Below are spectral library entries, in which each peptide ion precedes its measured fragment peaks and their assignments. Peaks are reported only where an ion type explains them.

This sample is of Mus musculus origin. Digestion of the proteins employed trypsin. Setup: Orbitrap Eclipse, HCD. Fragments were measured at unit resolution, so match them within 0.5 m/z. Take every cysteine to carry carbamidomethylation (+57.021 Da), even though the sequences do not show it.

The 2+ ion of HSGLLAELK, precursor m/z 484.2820
BEGIN PEAKS
197.14=17 (a(2))
225.19=37 (b(2))
242.16=12 (y(2)-H2O)
260.24=55 (y(2))
389.13=9 (y(3))
395.19=10 (b(4))
442.31=10 (y(4)-H2O)
460.28=19 (y(4))
475.33=100 (precursor-H2O++)
508.28=18 (b(5))
573.43=11 (y(5))
579.33=11 (b(6))
690.38=27 (b(7)-H2O)
708.38=71 (b(7))
709.44=21 (b(7) isotope)
743.48=26 (y(7))
803.51=11 (b(8)-H2O)
821.39=25 (b(8))
830.62=76 (y(8))
END PEAKS
Estimated probability: 99%

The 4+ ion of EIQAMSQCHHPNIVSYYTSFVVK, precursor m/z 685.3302
BEGIN PEAKS
215.25=41 (a(2))
225.15=16 (b(2)-H2O)
243.10=19 (b(2))
246.21=16 (y(2))
424.29=21 (b(4)-H2O)
492.36=14 (y(4))
680.43=76 (y(6))
681.59=17 (y(6) isotope)
717.45=17 (b(12)++)
764.98=66 (b(13)-H2O++)
774.02=26 (b(13)++)
823.76=37 (b(14)++)
832.98=15 (y(21)+++)
843.59=58 (y(7))
858.03=100 (b(15)-H2O++)
867.13=56 (b(15)++)
930.45=34 (b(8)-H2O)
948.50=17 (b(8) or b(16)++)
END PEAKS
Estimated probability: 99%

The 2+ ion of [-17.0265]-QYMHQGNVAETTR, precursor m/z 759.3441
BEGIN PEAKS
258.03=15 (b(2)-NH3 or y(2)-H2O)
275.19=14 (b(2))
377.15=13 (y(3))
515.14=39 (a(4))
524.99=18 (b(4)-H2O)
543.02=25 (b(4))
556.77=43 (y(10)++)
577.14=19 (y(5))
671.25=56 (b(5))
710.10=13 (b(6)-H2O)
750.30=45 (precursor-H2O++)
790.23=19 (y(7))
847.37=84 (y(8))
975.53=100 (y(9))
END PEAKS
Estimated probability: 99%

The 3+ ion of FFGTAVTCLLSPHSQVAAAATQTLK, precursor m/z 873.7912
BEGIN PEAKS
260.30=14 (y(2))
267.20=100 (a(2))
295.15=43 (b(2))
343.18=13 (y(3)-H2O)
352.10=20 (b(3))
524.14=17 (b(5))
663.52=49 (y(13)++)
711.83=18 (y(14)++)
732.41=18 (y(7))
755.50=91 (y(15)++)
803.30=25 (y(8))
867.78=32 (precursor-H2O+++)
868.50=30 (y(17)++)
948.77=85 (y(18)++)
973.56=15 (y(10))
999.01=93 (y(19)++)
1048.57=72 (y(20)++)
END PEAKS
Estimated probability: 99%